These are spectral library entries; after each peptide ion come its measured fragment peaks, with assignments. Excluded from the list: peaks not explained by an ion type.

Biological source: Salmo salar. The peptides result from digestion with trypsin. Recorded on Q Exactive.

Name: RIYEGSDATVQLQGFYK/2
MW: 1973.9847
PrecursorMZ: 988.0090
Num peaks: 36
242.1499 27 internal QL
299.1733 9 internal LQG
310.1759 83 y2
341.2193 13 internal VQL
457.2467 14 y3
488.2316 25 b9-H2O²⁺
514.2679 84 y4
537.7629 34 b10-H2O²⁺
562.2957 35 b4
610.8033 9 b11²⁺
625.2985 33 y5-NH3
642.3226 23 y5
755.4095 25 y6
804.3558 11 b7-NH3
821.3789 100 b7
883.4642 11 y7
892.4170 29 b8
975.4557 29 b9-H2O
979.4772 35 precursor-NH3²⁺
993.4710 62 b9
1064.5428 47 a10
1092.5236 82 b10
1154.6051 12 y10
1192.5919 24 a11
1220.5928 89 b11
1305.6735 56 a12
1333.6718 45 b12
1433.7443 25 a13
1434.7471 32 a13 13C
1461.7410 40 b13
1518.7550 25 b14
1519.7683 30 b14 13C
1637.8370 34 a15
1638.8293 38 a15 13C
1665.8342 24 b15
1800.8583 10 y16-H2O
Estimated confidence: strong